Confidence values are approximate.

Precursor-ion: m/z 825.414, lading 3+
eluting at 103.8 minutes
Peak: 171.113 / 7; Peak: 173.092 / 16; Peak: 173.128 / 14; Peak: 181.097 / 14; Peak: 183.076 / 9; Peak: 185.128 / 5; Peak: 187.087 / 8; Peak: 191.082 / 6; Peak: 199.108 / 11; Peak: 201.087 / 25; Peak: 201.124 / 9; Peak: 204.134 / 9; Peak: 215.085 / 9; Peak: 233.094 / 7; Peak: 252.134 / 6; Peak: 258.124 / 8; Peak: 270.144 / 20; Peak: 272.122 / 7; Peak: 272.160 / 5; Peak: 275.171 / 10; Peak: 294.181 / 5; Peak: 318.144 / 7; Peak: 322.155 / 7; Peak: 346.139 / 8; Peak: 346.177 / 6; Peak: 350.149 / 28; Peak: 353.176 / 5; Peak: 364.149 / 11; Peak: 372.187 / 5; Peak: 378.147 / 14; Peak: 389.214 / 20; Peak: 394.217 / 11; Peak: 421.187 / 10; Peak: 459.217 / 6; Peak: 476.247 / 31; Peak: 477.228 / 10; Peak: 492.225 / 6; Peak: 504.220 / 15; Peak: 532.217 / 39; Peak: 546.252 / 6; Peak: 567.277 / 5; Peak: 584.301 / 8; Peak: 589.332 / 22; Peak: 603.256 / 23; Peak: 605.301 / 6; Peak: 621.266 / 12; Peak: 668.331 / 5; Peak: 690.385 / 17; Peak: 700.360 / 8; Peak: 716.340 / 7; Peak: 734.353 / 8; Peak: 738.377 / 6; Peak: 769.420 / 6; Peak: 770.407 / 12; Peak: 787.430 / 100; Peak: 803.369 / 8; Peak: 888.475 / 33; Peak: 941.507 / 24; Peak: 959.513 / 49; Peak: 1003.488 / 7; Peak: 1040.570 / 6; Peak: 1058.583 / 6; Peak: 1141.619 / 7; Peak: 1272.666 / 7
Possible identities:
1) EAYWALSSLYMTVATPTLSNAGK | 99%
Theoretical neutral mass: 2473.2199 Da | Intensity explained: 84% | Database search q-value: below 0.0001 | Source protein: Ribonucleoside-diphosphate reductase (BG04_1875, A0A0B6AI11) | Position in protein: 193-215 | Taxon: Priestia megaterium | Residues whose order the peaks leave open: E1-A2, W4-A5, S7-T12, P16-T17, G22-K23
Peak labels:
204.134: y2
275.171: y3
389.214: y4
476.247: y5
589.332: y6
787.430: y8
394.217: y8 2+
888.475: y9
959.513: y10
1058.583: y11
201.087: b2
364.149: b3
621.266: b5
734.353: b6
372.187: y4-NH3
459.217: y5-NH3
769.420: y8-H2O
770.407: y8-NH3
941.507: y10-H2O
1040.570: y11-H2O
1141.619: y12-H2O
1272.666: y13-H2O
183.076: b2-H2O
346.139: b3-H2O
532.217: b4-H2O
603.256: b5-H2O
716.340: b6-H2O
803.369: b7-H2O
1003.488: b9-H2O
173.092: a2
171.113: internal VA
173.128: internal LS-CO
181.097: internal TP-H2O
185.128: internal AL
199.108: internal TP
201.124: internal LS
215.085: internal MT-H2O
233.094: internal MT
252.134: internal ATP-H2O
258.124: internal WA
270.144: internal ATP
272.160: internal ALS
322.155: internal YW-CO
350.149: internal YW
421.187: internal AYW
492.225: internal AYWA
584.301: internal PTLSNA

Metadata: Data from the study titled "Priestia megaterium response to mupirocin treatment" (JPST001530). Source species: Priestia megaterium NBRC 15308 = ATCC 14581. Experimental condition: strain: NBRC 15308 (ATCC 14581). Enzymatic digestion was performed using trypsin. Recorded on Q Exactive.